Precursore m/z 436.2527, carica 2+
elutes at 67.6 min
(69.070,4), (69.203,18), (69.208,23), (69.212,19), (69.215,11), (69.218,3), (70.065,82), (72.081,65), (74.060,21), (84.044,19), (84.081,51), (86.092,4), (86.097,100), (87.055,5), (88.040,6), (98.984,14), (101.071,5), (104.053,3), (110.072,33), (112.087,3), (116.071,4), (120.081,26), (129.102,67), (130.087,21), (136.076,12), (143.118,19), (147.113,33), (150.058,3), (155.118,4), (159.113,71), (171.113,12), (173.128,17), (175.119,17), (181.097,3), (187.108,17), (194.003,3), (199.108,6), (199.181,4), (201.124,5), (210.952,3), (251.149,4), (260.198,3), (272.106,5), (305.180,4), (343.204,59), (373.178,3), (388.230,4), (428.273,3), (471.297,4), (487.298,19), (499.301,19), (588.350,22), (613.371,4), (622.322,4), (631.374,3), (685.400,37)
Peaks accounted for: 175.119: y1 +R, 388.230: y3 +NV, 487.298: y4 +V, 588.350: y5 +T, 685.400: y6 +P, 343.204: y6(2+), 187.108: b2 +SV, 159.113: a2, 70.065: immonium P, 72.081: immonium V, 74.060: immonium T, 87.055: immonium N, 112.087: immonium R-NH3
Shortlist:
1) SVPTVNVR | confident, 98%
Mods: none
Monoisotopic mass: 870.4923 Da
Share of listed intensity explained: 41%
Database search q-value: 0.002
Protein: 2-oxoacid dehydrogenase acyltransferase catalytic domain-containing protein (dlat-2, O45279)
Taxon: Caenorhabditis elegans
Measured neutral mass: 870.491 Da
Order taken from the database: S1-V2, N6-V7

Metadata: The material is from Caenorhabditis elegans. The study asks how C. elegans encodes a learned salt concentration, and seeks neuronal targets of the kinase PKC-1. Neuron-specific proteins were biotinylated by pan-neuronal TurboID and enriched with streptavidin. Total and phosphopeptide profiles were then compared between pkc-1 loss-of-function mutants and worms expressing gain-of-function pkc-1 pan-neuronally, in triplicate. Protein digestion was performed with trypsin. MS2 spectra: HCD, acquired on Q Exactive HF.